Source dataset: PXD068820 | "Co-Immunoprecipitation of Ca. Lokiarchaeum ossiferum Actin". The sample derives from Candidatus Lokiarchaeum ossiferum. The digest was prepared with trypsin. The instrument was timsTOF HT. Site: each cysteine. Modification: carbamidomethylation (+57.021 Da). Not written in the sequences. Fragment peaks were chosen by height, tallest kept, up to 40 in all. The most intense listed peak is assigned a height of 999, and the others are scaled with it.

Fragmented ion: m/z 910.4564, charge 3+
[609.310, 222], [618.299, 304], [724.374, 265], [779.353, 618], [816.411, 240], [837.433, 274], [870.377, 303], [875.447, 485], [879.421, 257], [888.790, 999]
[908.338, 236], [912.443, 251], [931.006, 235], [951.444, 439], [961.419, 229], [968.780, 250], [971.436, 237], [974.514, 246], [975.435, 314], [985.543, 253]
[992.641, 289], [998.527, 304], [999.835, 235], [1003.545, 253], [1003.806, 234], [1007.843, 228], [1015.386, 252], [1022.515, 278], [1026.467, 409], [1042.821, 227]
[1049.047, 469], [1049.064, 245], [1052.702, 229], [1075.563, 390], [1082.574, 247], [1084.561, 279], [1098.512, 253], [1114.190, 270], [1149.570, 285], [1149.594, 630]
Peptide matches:
#1 (carb)-M(ox)EIEATHNAILLVHFEEGQFVSR: very low
Precursor neutral mass: 2728.347 Da
Annotated peaks:
  951.444 y8
  1098.512 y9 +F
  618.299 y10²⁺ +H
  724.374 y12²⁺ +LV
  998.527 y17²⁺
  1049.047 y18²⁺ +T
  1084.561 y19²⁺ +A
  816.411 b14²⁺
  1075.563 y19-H2O²⁺